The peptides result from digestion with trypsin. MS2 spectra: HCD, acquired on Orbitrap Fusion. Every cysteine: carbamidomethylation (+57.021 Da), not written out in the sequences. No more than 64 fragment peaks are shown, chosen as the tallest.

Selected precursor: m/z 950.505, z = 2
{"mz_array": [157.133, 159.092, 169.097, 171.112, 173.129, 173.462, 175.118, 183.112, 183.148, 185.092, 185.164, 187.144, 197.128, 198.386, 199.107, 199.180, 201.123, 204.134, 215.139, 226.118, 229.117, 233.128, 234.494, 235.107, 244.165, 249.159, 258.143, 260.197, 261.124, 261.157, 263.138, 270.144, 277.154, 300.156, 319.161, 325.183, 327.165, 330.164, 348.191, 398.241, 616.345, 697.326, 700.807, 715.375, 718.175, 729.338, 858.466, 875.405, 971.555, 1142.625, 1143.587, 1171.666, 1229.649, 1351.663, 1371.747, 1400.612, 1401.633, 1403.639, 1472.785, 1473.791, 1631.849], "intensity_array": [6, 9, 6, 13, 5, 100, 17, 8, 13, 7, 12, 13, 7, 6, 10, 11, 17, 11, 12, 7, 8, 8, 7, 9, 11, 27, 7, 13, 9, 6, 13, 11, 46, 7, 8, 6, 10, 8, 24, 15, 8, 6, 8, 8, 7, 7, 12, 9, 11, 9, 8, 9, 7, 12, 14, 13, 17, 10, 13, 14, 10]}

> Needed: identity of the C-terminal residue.
Arginine (R)

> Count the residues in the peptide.
The peptide is 19 residues long.

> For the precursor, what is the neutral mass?
The value is 1898.995 Da, the product of (m/z − 1.00728) and 2.

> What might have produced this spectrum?
TPAGTTAETVLLEGADVVR [very high, 99%]

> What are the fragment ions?
  175.12 y1
  616.35 y6
  858.47 y8
  971.56 y9
  1171.67 y11
  1371.75 y13
  1472.79 y14
  199.11 b2
  270.14 b3
  327.17 b4
  729.34 b8
  171.11 a2
  1473.79 y14 M+1

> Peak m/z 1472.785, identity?
m/z 1472.785 is y14: the last 14 residues (TAETVLLEGADVVR), charge 1+.